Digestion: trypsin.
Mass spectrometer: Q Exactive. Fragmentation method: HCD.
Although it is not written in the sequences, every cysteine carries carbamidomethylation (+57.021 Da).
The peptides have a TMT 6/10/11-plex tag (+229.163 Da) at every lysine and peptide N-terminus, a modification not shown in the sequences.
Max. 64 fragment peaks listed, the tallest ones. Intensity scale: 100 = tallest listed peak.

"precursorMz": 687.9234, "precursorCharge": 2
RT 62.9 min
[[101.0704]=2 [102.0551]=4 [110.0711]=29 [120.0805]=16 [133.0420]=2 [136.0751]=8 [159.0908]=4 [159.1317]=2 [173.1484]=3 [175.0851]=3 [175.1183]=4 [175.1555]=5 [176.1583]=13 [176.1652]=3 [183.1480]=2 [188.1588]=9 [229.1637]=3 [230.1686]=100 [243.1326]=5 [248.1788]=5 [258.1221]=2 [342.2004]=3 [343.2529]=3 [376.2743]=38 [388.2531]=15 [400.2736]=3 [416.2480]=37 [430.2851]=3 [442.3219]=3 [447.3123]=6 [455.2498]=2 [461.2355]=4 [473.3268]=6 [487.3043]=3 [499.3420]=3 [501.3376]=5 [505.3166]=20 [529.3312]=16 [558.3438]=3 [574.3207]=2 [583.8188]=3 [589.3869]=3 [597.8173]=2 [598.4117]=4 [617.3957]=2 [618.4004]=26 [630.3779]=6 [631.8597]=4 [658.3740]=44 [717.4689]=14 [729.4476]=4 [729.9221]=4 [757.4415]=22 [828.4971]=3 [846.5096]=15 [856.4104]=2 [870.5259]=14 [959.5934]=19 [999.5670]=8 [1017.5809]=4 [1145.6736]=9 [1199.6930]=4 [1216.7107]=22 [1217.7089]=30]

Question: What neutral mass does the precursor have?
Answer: From (m/z − 1.00728) × 2 we get 1373.832 Da.

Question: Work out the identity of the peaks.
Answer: tag ion 230.1686; b3+ 658.3740; y1+ 376.2743; b1+ 416.2480; y3+ 618.4004; b4+ 757.4415; y2+ 505.3166; y6+ 959.5934; b2+ 529.3312; a1+ 388.2531; y5+ 846.5096; y4+ 717.4689; b5+ 870.5259; b6+ 999.5670; a3+ 630.3779; a2+ 501.3376; int LE 243.1326; immonium E 102.0551; a4+ 729.4476; immonium W 159.0908; y5-H2O+ 828.4971; int LEV 342.2004; y2-H2O+ 487.3043

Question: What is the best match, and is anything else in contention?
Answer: WLEVLEK
Confidence: 99%

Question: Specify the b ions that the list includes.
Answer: b1, b2, b3, b4, b5 and b6.

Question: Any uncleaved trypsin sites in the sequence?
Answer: No site was missed.

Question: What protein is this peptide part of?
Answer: Golgi-associated PDZ and coiled-coil motif-containing protein (GOPC, Q9HD26), residues 33 to 39.

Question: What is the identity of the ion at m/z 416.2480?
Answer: The ion b1+ gives the peak at m/z 416.2480; it corresponds to the first residue (W), charge 1+.